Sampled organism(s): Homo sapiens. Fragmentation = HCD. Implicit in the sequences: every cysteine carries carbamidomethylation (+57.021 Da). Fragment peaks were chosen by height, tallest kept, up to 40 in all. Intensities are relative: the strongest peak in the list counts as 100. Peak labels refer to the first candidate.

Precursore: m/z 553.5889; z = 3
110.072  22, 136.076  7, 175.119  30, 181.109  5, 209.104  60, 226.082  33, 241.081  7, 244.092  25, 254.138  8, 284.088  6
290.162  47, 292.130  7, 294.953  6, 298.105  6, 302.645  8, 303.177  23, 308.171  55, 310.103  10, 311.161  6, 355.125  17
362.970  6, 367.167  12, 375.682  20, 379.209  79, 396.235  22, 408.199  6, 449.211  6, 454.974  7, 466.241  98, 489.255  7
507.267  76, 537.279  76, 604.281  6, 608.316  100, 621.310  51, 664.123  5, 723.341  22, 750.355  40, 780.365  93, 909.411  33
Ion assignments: 175.119 (y1+ +R), 303.177 (y2+ +Q), 466.241 (y3+ +Y), 537.279 (y4+ +A), 608.316 (y5+ +A), 723.341 (y6+ +D), 780.365 (y7+ +G), 909.411 (y8+ +E), 209.104 (b2+ +HA), 308.171 (b3+ +V), 379.209 (b4+ +A), 507.267 (b5+ +Q), 254.138 (b5++), 621.310 (b6+ +N), 311.161 (b6++), 750.355 (b7+ +E), 375.682 (b7++), 449.211 (y3-NH3+), 290.162 (b3-H2O+), 489.255 (b5-H2O+), 604.281 (b6-NH3+), 302.645 (b6-NH3++), 367.167 (b7-NH3++), 181.109 (a2+), 226.082 (internal-NE-H2O), 244.092 (internal-NE), 292.130 (internal-YQ), 110.072 (imm H), 136.076 (imm Y)
Peptide call: HAVAQNEEGDAAYQR
Match confidence: 0.99
Alternative assignments: none
Modifications: none; Elemental formula: C68H103N23O26; Calculated monoisotopic mass: 1657.7445 Da; Precursor mass error: +0.2 ppm; Cleavages seen: 13 of 14; From protein: Enoyl-CoA hydratase domain-containing protein 2, mitochondrial (ECHDC2, Q86YB7); Measured neutral mass: 1657.745 Da